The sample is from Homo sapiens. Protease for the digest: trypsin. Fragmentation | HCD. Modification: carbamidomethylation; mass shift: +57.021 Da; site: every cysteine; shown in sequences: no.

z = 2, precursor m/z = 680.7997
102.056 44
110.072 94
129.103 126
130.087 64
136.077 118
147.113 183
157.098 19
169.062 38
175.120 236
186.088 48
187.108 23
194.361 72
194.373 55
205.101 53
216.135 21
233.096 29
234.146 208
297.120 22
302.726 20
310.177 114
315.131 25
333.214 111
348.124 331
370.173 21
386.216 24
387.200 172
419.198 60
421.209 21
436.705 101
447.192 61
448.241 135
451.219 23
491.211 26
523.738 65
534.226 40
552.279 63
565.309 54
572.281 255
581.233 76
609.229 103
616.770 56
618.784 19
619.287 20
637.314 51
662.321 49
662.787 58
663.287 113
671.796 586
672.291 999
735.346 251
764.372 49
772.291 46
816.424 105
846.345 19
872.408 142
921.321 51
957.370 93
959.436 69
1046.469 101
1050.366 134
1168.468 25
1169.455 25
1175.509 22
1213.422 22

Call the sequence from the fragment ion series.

Given a precursor m/z of 680.7997 and a charge of 2+, the neutral mass equals 1359.585 Da.

y series from the C-terminal end, starting value H2O + H+ (19.018):
y1 175.120: +156.102 = R
y3 387.200: +212.080 = a mass that would fit D + P
y5 572.281: +185.081 = a mass that would fit A + N, or G + Q
y6 735.346: +163.065 = Y
y7 872.408: +137.062 = H
y8 959.436: +87.028 = S
y9 1046.469: +87.033 = S
y10 1175.509: +129.040 = tentatively E
From: last y ion; to: whole peptide (MH+); difference: 185.08 = a mass that would fit A + N, or G + Q

The b ions, taken from the N-terminus, build up from a proton (1.007):
b2 186.088: +185.081 = a mass that would fit A + N, or G + Q
b3 315.131: +129.043 = tentatively E
b? 846.345: +531.214 = a gap, left open

Joining the ladders at b 846.345 and y 572.281: 57.03 = G
Joining the ladders at b 846.345 and y 387.200: 128.05 = Q

These steps get as far as [gap 185.081][gap 129.043]SSHYGQ[gap 212.080]R, leaving the gaps open.

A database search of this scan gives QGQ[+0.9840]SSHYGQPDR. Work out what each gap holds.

185.081 = QG (calculated 185.080)
129.043 = Q[+0.9840] (calculated 129.043)
212.080 = PD (calculated 212.080)
Whole peptide: calculated 1359.580 Da, measured 1359.585.

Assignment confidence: 0.99
What each peak is:
mz,ion
175.120,y1
387.200,y3
572.281,y5
735.346,y6
872.408,y7
436.705,y7++
959.436,y8
1046.469,y9
523.738,y9++
1175.509,y10
616.770,y11++
186.088,b2
315.131,b3
846.345,b8
370.173,y3-NH3
169.062,b2-NH3
297.120,b3-H2O
609.229,b6-NH3
772.291,b7-NH3
957.370,b9-NH3
1168.468,b11-H2O
1169.455,b11-NH3
671.796,precursor-H2O++
672.291,precursor-NH3++
110.072,immonium H
136.077,immonium Y